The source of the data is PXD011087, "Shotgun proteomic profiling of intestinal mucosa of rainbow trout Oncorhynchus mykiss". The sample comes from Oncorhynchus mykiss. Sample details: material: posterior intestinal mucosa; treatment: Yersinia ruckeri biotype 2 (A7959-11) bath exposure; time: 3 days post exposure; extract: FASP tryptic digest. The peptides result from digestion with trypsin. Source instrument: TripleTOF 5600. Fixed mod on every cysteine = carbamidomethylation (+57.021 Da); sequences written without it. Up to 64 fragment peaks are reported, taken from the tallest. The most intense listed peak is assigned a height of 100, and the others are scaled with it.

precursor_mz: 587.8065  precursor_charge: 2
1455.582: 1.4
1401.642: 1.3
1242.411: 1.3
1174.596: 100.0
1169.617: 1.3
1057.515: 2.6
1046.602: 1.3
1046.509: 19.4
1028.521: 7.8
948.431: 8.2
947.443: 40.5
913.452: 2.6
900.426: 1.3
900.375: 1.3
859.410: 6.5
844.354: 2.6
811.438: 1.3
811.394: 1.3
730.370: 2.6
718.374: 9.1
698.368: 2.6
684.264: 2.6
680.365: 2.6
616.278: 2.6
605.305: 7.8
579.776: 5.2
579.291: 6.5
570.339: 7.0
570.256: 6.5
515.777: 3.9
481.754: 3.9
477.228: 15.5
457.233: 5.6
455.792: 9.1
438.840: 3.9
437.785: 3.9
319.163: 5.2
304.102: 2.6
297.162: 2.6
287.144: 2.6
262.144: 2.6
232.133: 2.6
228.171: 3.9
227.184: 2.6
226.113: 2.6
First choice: KVNDIQGTGDK (99%)
Molecular formula: C48H83N15O19
Monoisotopic mass: 1173.5990 Da
Precursor error: -0.4 ppm
Explained intensity: 36%
Bond coverage: 7 of 10
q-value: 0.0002
Order taken from the database: N3-D4, I5-Q6, G7-T8
Explained peaks:
1455.582: 1.4 = ?
1401.642: 1.3 = ?
1242.411: 1.3 = ?
1174.596: 100.0 = ?
1169.617: 1.3 = ?
1057.515: 2.6 = ?
1046.602: 1.3 = ?
1046.509: 19.4 = y10
1028.521: 7.8 = b10
948.431: 8.2 = ?
947.443: 40.5 = y9
913.452: 2.6 = ?
900.426: 1.3 = ?
900.375: 1.3 = ?
859.410: 6.5 = ?
844.354: 2.6 = ?
811.438: 1.3 = ?
811.394: 1.3 = ?
730.370: 2.6 = ?
718.374: 9.1 = y7
698.368: 2.6 = ?
684.264: 2.6 = ?
680.365: 2.6 = b6-H2O
616.278: 2.6 = ?
605.305: 7.8 = ?
579.776: 5.2 = ?
579.291: 6.5 = p-NH3^2+
570.339: 7.0 = ?
570.256: 6.5 = ?
515.777: 3.9 = ?
481.754: 3.9 = ?
477.228: 15.5 = y5
457.233: 5.6 = b4
455.792: 9.1 = ?
438.840: 3.9 = ?
437.785: 3.9 = ?
319.163: 5.2 = y3
304.102: 2.6 = ?
297.162: 2.6 = ?
287.144: 2.6 = ?
262.144: 2.6 = y2
232.133: 2.6 = ?
228.171: 3.9 = b2
227.184: 2.6 = ?
226.113: 2.6 = ?